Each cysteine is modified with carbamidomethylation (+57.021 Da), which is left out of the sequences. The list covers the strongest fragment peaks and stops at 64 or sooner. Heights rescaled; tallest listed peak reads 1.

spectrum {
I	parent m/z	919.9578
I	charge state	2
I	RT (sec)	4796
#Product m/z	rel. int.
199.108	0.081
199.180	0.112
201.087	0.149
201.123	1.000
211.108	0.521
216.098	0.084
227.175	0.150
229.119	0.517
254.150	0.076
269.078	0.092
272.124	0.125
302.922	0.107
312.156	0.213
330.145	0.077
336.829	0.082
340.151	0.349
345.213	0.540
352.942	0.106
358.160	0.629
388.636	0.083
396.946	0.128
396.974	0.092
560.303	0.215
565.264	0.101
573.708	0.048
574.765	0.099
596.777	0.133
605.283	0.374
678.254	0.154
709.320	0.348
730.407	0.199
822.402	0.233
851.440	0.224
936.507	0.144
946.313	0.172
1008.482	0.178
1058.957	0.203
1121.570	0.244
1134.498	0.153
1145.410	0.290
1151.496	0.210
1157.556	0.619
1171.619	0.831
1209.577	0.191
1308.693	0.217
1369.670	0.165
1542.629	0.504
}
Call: EAAIDFALWLGSSEAMK
Match confidence: 0.90
Explained intensity: 12%
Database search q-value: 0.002
From protein: ABC transporter, solute-binding protein (FUT82_11165, A0A0B7GQD9)
Precursor neutral mass: 1837.901 Da
Residues whose order the peaks leave open: E1-A2, I4-A7, G11-S12, S13-K17
Explained peaks: 709.32 [y7]; 1121.57 [y10]; 822.40 [y8]; 1008.48 [y9]; 201.09 [b2]; 272.12 [b3]; 565.26 [y5]

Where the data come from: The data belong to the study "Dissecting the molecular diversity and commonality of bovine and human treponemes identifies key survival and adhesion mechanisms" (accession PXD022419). Recorded for this sample: organism: Treponema phagedenis; material: cell pellet. The protease used was trypsin. Data acquired on Q Exactive.